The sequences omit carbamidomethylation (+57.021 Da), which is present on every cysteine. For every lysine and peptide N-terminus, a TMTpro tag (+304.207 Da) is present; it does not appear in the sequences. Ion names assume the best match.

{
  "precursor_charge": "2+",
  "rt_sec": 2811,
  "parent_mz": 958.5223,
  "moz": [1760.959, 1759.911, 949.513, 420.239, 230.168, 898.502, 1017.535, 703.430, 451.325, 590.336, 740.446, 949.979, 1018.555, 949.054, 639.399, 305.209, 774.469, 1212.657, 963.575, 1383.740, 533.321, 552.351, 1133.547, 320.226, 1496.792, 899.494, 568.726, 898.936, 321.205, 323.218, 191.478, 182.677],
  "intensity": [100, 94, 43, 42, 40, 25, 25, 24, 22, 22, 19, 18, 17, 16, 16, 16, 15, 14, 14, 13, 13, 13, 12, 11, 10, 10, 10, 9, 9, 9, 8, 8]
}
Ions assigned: 420.24: b1, 451.33: y1, 533.32: b2, 590.34: b3, 639.40: y3, 703.43: b4, 740.45: y4, 774.47: b5, 898.50: y6, 949.51: p-NH3++, 1017.54: b7, 1212.66: y9
Best candidate: DLGLAQDSATSTK as its M+1 isotope (confidence 85%)
PTMs: only the fixed ones | Formula: C69[13C]14H141N17[15N]4O29 | Monoisotopic mass: 1914.0555 Da | Intensity explained: 39% | Neutral mass: 1915.030 Da (M+1 peak) | Order not shown by the fragments: Q6-D7, S8-A9, S11-T12

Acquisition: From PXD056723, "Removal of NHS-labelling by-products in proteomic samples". Species listed for the study: Homo sapiens and Bos taurus. Sample details: strain: Expi293; material: cell line tryptic peptides; treatment: Tris quench. The enzyme used for digestion was trypsin. The spectra come from Orbitrap Ascend, and fragmentation was by HCD.